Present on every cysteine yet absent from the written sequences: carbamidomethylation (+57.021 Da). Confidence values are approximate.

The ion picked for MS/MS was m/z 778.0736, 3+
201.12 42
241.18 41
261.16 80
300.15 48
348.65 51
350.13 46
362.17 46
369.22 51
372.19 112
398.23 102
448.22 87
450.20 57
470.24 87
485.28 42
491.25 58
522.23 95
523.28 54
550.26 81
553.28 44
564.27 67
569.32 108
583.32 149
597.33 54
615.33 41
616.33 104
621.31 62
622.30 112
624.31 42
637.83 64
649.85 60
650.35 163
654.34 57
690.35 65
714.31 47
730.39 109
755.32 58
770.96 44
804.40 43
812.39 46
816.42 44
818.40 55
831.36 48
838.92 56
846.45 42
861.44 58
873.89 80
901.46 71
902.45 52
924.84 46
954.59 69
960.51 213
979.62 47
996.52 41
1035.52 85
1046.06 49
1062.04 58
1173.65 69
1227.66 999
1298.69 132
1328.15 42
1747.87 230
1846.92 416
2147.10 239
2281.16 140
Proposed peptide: unassigned

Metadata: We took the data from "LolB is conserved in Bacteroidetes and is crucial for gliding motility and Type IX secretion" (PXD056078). Sample organism: Flavobacterium johnsoniae. The proteins had been digested by trypsin. Acquired on timsTOF Pro.